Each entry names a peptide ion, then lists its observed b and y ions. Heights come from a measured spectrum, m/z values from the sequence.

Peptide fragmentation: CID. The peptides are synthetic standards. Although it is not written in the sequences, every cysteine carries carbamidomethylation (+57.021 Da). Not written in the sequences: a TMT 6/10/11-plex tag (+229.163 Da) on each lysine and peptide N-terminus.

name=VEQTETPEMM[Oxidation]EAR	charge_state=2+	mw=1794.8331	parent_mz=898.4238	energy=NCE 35
Ion m/z;Rel. Int. %;ion
329.239;28;b1
375.199;4;y3
391.662;1;y6^2+
458.281;57;b2
490.712;1;y8^2+
555.234;1;y9^2+
586.340;30;b3
605.758;1;y10^2+
653.275;22;y5
669.787;6;y11^2+
687.387;20;b4
734.308;1;y12^2+
782.317;1;y6
816.430;100;b5
879.370;52;y7
917.478;100;b6
980.418;43;y8
1014.531;4;b7
1109.460;18;y9
1143.573;66;b8
1210.508;21;y10
1274.614;20;b9
1338.566;31;y11
1421.649;13;b10
1467.609;30;y12
1550.692;35;b11
1621.729;13;b12

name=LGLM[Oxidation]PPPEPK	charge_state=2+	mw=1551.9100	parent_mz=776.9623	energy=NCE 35
Ion m/z;Rel. Int. %;ion
343.254;6;b1
376.276;3;y1
398.742;2;y5^2+
400.276;8;b2
447.268;4;y6^2+
473.328;62;y2
513.360;30;b3
602.371;1;y3
660.395;68;b4
699.424;17;y4
757.448;3;b5
796.477;16;y5
893.529;100;y6
1040.565;6;y7
1080.596;26;b8
1153.649;1;y8
1210.670;6;y9

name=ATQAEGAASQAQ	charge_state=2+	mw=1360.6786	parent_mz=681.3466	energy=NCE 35
Ion m/z;Rel. Int. %;ion
218.114;22;y2
346.172;9;y3
433.204;43;y4
504.241;35;y5
530.314;13;b3
575.278;4;y6
601.351;17;b4
632.300;26;y7
730.393;39;b5
761.342;13;y8
787.415;13;b6
832.380;9;y9
858.452;74;b7
929.489;100;b8
1016.521;30;b9
1144.580;65;b10
1215.617;43;b11

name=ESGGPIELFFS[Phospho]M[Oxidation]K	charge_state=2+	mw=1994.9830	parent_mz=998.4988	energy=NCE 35
Ion m/z;Rel. Int. %;ion
359.213;25;b1
376.276;46;y1
446.245;11;b2
503.266;18;b3
523.311;18;y2
560.288;46;b4
613.790;7;y7^2+
657.341;14;b5
670.332;7;y8^2+
690.310;18;y3
718.859;18;y9^2+
747.369;18;y10^2+
770.425;32;b6
775.880;11;y11^2+
819.396;18;y12^2+
837.378;21;y4
899.467;100;b7
984.446;7;y5
1012.551;25;b8
1097.530;25;y6
1159.620;36;b9
1306.688;14;b10
1339.657;7;y8
1436.710;7;y9
1493.731;4;y10
1550.753;4;y11
1620.722;25;b12
1637.785;14;y12